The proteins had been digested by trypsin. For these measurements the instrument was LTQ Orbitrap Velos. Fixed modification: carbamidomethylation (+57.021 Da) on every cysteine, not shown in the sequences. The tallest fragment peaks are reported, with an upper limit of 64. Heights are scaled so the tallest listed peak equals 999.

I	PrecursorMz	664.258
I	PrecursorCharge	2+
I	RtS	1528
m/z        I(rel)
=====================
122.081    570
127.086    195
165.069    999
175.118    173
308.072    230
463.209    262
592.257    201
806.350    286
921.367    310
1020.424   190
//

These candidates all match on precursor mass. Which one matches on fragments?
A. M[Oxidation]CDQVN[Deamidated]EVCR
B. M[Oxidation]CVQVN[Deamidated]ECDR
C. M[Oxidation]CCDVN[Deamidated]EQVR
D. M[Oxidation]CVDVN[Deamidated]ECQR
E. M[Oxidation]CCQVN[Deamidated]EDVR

Choice D, M[Oxidation]CVDVN[Deamidated]ECQR. Matches (b and y ions) = 3 for A, 4 for B, 3 for C, 7 for D and 3 for E.

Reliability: 0.95
Assigned peaks: 921.367 is y7 | 806.350 is y6 | 463.209 is y3 | 308.072 is b2 | 592.257 is y4 | 1020.424 is y8 | 175.118 is y1